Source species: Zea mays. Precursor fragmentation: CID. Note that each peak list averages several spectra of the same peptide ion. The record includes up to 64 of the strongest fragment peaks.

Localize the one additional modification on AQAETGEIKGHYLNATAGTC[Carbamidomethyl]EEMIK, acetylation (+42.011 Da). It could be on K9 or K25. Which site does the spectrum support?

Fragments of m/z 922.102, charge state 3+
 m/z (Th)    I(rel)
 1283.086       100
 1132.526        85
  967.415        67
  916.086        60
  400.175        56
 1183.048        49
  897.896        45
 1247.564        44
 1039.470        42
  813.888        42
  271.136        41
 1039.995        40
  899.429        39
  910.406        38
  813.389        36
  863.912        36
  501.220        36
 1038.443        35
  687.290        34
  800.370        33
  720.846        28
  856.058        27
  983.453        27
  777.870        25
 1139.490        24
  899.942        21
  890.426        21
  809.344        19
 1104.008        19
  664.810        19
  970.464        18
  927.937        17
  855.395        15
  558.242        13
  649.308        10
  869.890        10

Take y16++ at 897.896, b17++ at 899.429 and y8 at 967.415: this evidence fits K9 and not K25. The modified site is K9, giving AQAETGEIK[Acetyl]GHYLNATAGTC[Carbamidomethyl]EEMIK.

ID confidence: 0.99
Labelled peaks: 271.136 (b3); 400.175 (b4); 501.220 (b5); 558.242 (b6); 649.308 (y5); 687.290 (b7); 720.846 (b13++); 777.870 (b14++); 800.370 (b8); 809.344 (y6); 813.389 (b15++); 813.888 (b15++ 13C); 855.395 (b16-NH3++); 863.912 (b16++); 890.426 (b17-H2O++); 897.896 (y16++); 899.429 (b17++); 899.942 (b17++ 13C); 916.086 (parent-H2O+++); 927.937 (b18++); 967.415 (y8); 970.464 (b9); 1038.443 (y9); 1039.470 (y18++); 1104.008 (y19++); 1132.526 (y20++); 1139.490 (y10); 1183.048 (y21++); 1247.564 (y22++); 1283.086 (y23++)